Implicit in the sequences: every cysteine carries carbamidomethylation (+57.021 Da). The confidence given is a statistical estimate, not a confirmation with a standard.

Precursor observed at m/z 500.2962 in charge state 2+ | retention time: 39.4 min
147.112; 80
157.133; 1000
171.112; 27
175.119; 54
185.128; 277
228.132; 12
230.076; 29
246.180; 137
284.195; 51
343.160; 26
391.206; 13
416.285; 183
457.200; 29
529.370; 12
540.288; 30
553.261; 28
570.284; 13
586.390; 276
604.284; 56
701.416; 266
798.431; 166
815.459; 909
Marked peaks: y1 +K at 147.112, y2 +V at 246.180, y4 +GI at 416.285, y5 +L at 529.370, y6 +G at 586.390, y7 +D at 701.416, y8 +N at 815.459, b2 +AL at 185.128, y8-NH3 at 798.431, a2 at 157.133, internal-GL at 171.112, internal-LN at 228.132, internal-ND at 230.076, internal-LGI at 284.195, internal-LND at 343.160
First choice: ALNDGLGIVK
Confidence: leaning
Other contenders: ALNDGIGIVK [doubtful]
I/L variants: identical fragment masses.
Precursor neutral mass: 998.578 Da

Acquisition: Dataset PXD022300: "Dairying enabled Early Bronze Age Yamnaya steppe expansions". Ancient dental calculus from individuals of the western Eurasian steppe, from the Eneolithic to the Late Bronze Age, was analysed by shotgun palaeoproteomics. The aim was to detect dietary milk proteins and their animal source, and to test whether dairying began at the start of the Early Bronze Age. Each run is one individual's calculus extract. Sample conditions: organism: Homo sapiens; material: dental calculus (ancient). Proteolysis: trypsin. Analysis was carried out on Q Exactive HF.